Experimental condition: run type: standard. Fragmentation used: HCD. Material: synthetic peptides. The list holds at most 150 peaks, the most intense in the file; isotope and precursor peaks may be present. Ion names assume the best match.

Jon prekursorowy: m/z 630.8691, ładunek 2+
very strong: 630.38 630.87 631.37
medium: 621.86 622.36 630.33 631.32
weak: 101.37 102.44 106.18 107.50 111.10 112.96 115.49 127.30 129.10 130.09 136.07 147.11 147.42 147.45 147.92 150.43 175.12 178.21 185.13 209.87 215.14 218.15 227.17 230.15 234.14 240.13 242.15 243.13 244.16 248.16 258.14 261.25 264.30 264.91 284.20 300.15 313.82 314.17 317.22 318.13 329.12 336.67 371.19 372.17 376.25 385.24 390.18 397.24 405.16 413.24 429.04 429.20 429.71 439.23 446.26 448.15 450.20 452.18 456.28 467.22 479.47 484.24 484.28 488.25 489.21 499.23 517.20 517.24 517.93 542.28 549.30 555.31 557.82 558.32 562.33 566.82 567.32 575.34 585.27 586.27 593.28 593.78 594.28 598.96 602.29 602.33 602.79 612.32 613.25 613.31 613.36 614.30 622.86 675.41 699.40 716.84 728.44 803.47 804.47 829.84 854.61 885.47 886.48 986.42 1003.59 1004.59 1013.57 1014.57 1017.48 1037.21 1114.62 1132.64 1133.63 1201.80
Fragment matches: 147.11 y1+ +K, 248.16 y2+ +T, 376.25 y3+ +K, 562.33 y4+ +W, 675.41 y5+ +I, 803.47 y6+ +Q, 1003.59 y8+ +SI, 1132.64 y9+ +E, 566.82 y9++, 258.14 b2+ +KE, 699.40 b6+, 885.47 b7+ +W, 1013.57 b8+ +K, 1114.62 b9+ +T, 557.82 b9++, 129.10 y1-H2O+, 130.09 y1-NH3+, 240.13 b2-H2O+, 549.30 b9-NH3++, 230.15 a2+, 621.86 precursor-H2O++, 622.36 precursor-NH3++, 630.87 precursor++, 242.15 internal-IQ, 558.32 b9++ 13C, 567.32 y9++ 13C, 622.86 precursor-NH3++ 13C, 631.37 precursor++ 13C, 804.47 y6+ 13C, 886.48 b7+ 13C, 1004.59 y8+ 13C, 1014.57 b8+ 13C, 1133.63 y9+ 13C
Peptide matches:
- KESIQIWKTK | very high
Modifications: none
Chemical formula: C58H97N15O16
Monoisotopic mass: 1259.7238 Da
Precursor mass error: -0.1 ppm
Cleavages seen: 8 of 9
Precursor neutral mass: 1259.724 Da
Stretches of unproven order: S3-I4